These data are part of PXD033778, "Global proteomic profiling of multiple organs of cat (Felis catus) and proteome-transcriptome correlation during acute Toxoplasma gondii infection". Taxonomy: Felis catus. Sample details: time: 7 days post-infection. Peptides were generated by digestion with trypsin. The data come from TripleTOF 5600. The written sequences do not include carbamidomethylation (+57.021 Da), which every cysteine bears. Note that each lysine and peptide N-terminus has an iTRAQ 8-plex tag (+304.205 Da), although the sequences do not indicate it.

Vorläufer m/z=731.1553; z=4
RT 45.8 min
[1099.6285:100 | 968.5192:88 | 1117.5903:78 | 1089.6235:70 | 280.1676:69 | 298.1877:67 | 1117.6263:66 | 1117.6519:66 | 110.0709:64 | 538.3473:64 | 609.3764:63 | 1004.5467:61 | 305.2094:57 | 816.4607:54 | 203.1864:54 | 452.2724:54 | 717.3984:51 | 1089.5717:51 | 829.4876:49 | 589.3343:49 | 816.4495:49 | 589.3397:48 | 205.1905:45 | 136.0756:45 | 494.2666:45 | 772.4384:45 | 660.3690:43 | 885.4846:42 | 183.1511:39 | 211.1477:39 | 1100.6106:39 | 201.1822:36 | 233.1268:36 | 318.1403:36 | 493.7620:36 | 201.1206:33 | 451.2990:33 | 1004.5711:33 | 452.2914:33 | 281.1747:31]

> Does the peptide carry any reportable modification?
None.

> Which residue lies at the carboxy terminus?
K = lysine.

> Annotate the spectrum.
110.0709 [immonium H], 136.0756 [immonium Y], 201.1206 [LS internal], 305.2094 [tag ion], 318.1403 [PYG internal], 452.2724 [b1], 493.7620 [b7-18^2], 538.3473 [y2], 589.3397 [b2], 609.3764 [y3], 660.3690 [b3], 717.3984 [b4], 772.4384 [y4], 816.4607 [b5], 829.4876 [y5], 885.4846 [b6-18], 1004.5467 [b7], 1089.5717 [y7], 1089.6235 [a8], 1099.6285 [b8-18], 1117.6263 [b8]

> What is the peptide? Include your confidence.
FHAGVSTLPLSFAVTPYGYASK
Match probability: 99%
Also possible: -

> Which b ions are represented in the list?
b1, b2, b3, b4, b5, b7 and b8.

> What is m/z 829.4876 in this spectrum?
m/z 829.4876 is due to y5, that is, the last 5 residues (GYASK), charge 1+.